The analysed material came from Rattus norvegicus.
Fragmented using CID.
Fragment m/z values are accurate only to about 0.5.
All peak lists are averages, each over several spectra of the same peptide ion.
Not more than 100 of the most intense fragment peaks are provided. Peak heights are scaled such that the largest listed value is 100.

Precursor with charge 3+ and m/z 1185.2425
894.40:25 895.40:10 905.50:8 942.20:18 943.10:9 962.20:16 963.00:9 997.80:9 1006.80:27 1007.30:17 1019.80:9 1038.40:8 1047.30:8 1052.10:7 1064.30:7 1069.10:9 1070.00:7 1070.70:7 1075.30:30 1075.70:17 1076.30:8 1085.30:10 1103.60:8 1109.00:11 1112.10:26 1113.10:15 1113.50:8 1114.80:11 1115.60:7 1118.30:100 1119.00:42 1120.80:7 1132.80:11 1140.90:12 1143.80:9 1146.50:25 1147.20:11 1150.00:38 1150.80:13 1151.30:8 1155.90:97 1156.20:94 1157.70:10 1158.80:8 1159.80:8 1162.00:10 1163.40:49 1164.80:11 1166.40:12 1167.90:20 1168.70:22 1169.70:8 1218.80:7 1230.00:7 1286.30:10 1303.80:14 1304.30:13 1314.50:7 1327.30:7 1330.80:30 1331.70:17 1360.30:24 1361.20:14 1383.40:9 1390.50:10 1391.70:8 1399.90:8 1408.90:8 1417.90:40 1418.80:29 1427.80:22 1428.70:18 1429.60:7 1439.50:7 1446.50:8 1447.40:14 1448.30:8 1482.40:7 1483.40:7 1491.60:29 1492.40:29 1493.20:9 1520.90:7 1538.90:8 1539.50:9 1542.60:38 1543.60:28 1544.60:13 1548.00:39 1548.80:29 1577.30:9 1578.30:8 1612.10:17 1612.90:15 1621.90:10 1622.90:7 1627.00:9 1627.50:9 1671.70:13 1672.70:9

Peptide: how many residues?
Its length is 31 residues.

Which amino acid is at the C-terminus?
Alanine, written A.

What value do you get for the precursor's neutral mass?
3552.706 Da, i.e. (m/z − 1.00728) × 3.

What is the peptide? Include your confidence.
VLVMEGAGHPC[Carbamidomethyl]YLDKPDEWHTGLLDFLQELA
Conf.: 0.99

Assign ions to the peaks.
y10: 1118.30
b30^3+: 1155.90
b25^2+: 1417.90
b27^2+: 1548.00
y13 or b14: 1542.60
y22^2+: 1330.80
y26^2+ or b26^2+: 1491.60
y17^2+ or b18^2+: 1006.80
b9: 894.40
b24^2+: 1360.30
y24^2+ or b13: 1427.80
b20^2+: 1167.90
b17^2+ or y16^2+: 942.20
b23^2+: 1303.80
y14: 1671.70
y28^2+: 1621.90
b9 M+1: 895.40
y14 M+1: 1672.70
y18^2+: 1064.30
b12: 1314.50
b21^2+: 1218.80
y19^2+: 1120.80

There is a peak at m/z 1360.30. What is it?
The peak at m/z 1360.30 is assigned to b24^2+, which represents the first 24 residues (VLVMEGAGHPCYLDKPDEWHTGLL), charge 2+.

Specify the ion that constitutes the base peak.
The peak at m/z 1118.30 is assigned to y10, which represents the last 10 residues (GLLDFLQELA), charge 1+.

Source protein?
Putative protein-lysine deacylase ABHD14B (Abhd14b, Q6DGG1), residues 180 to 210.

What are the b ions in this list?
b9, b12, b20, b21, b23, b24, b25, b27 and b30.